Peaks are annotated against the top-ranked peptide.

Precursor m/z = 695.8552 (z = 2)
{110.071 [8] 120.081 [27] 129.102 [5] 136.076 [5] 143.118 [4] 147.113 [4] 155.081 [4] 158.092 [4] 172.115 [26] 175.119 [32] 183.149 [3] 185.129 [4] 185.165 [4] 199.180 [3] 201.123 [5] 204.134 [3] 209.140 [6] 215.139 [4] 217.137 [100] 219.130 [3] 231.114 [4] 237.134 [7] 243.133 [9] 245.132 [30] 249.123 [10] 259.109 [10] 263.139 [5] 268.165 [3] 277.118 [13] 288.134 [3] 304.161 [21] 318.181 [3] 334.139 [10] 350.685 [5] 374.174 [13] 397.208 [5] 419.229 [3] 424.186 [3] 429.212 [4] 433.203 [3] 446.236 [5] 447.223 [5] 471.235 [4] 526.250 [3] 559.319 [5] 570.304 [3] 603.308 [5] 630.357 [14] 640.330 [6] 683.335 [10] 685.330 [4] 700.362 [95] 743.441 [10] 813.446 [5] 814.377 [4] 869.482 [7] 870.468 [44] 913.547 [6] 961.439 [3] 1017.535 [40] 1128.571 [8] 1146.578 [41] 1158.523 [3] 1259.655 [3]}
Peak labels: 175.12 (y1) | 304.16 (y2) | 433.20 (y3) | 603.31 (y5) | 700.36 (y6) | 350.69 (y6^2) | 813.45 (y7) | 870.47 (y8) | 1017.54 (y9) | 1146.58 (y10) | 1259.66 (y11) | 245.13 (b2) | 374.17 (b3) | 158.09 (y1-NH3) | 683.34 (y6-NH3) | 1128.57 (y10-H2O) | 217.14 (a2) | 155.08 (int(PG)) | 215.14 (int(IE-CO)) | 243.13 (int(IE)) | 249.12 (int(EF-CO)) | 259.11 (int(EF-H2O)) | 268.17 (int(GLP)) | 277.12 (int(EF)) | 318.18 (int(FGL)) | 334.14 (int(EFG)) | 397.21 (int(PGLE)) | 447.22 (int(IEFG)) | 526.25 (int(PGLEE)) | 120.08 (imm. F)
Call: MIEFGLPGLEER
Confidence: near certain
Not ruled out: none in contention
Modified residues: none | Molecular formula: C62H99N15O19S | Theoretical neutral mass: 1389.6962 Da | Precursor error: -0.3 ppm | Matched intensity: 75% | Bond coverage: 10 of 11 | Observed mass: 1389.696 Da | Stretches of unproven order: G8-L9

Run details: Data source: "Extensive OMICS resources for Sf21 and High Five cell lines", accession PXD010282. Species in the dataset: Spodoptera frugiperda and Trichoplusia ni. Recorded for this sample: strain: Sf21; material: cells; extract: tryptic peptides, high pH reversed-phase prefractionated; method: MaxQuant Andromeda peak list, HCD FTMS. Enzymatic digestion was performed using trypsin. The peak lists were processed by MaxQuant, which moves fragments of known charge to their 1+ m/z.